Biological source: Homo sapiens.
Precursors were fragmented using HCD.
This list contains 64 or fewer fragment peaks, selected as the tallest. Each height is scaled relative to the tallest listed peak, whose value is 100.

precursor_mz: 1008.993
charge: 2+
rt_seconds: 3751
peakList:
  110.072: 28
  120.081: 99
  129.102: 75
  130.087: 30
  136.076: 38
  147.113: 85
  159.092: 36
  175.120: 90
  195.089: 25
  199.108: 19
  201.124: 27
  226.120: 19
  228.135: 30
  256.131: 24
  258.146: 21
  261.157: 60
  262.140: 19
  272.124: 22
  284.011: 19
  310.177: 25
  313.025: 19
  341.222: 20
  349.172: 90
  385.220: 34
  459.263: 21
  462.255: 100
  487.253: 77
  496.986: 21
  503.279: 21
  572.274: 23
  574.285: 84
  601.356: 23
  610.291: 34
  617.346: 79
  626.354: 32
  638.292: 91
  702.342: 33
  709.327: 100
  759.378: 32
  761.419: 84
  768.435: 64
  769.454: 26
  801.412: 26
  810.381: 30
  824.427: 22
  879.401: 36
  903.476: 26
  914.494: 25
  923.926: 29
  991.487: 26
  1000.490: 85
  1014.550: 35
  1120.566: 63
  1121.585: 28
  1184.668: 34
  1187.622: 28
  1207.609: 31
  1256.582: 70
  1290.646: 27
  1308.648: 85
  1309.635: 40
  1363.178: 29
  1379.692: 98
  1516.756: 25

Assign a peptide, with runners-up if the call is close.
1) AVSDQHATSPFDWLLSDK (very high, 99%)

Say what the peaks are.
| m/z | ion |
|---|---|
| 147.113 | y1 |
| 262.140 | y2 |
| 349.172 | y3 |
| 462.255 | y4 |
| 761.419 | y6 |
| 1120.566 | y9 |
| 1207.609 | y10 |
| 1308.648 | y11 |
| 1379.692 | y12 |
| 1516.756 | y13 |
| 923.926 | y16++ |
| 258.146 | b3 |
| 638.292 | b6 |
| 709.327 | b7 |
| 810.381 | b8 |
| 129.102 | y1-H2O |
| 130.087 | y1-NH3 |
| 1290.646 | y11-H2O |
| 879.401 | b9-H2O |
| 1000.490 | prec-NH3++ |
| 201.124 | LS internal |
| 110.072 | H immonium |
| 120.081 | F immonium |
| 159.092 | W immonium |

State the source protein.
BMP/retinoic acid-inducible neural-specific protein 3 (BRINP3, Q76B58), residues 34 to 51.

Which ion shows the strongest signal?
At m/z 462.255 the ion is y4, which denotes the last 4 residues (LSDK), charge 1+.

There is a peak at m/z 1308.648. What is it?
The signal at m/z 1308.648 is annotated y11: the last 11 residues (TSPFDWLLSDK), charge 1+.